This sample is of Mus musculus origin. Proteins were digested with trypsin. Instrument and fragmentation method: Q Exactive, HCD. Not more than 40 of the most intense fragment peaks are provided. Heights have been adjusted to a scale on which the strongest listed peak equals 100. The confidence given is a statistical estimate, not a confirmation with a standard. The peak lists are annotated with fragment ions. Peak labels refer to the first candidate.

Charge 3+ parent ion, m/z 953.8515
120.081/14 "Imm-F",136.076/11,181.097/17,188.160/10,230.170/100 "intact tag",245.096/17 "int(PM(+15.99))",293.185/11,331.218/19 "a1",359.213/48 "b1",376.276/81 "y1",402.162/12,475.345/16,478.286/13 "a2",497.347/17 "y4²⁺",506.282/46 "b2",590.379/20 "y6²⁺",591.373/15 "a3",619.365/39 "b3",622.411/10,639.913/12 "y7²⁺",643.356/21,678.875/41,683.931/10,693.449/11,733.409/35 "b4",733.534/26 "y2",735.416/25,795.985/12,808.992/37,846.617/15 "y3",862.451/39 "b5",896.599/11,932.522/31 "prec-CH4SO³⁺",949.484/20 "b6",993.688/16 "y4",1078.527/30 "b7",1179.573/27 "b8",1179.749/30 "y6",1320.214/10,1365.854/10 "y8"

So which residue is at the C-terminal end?
K = lysine.

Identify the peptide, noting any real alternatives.
(+229.16)-EFLNESETPM(+15.99)ASVGEFLK(+229.16)K(+229.16)
ID confidence: firm
Competing matches: none found

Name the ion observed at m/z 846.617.
The peak at m/z 846.617 is the ion y3, which here means the last 3 residues (LKK), charge 1+.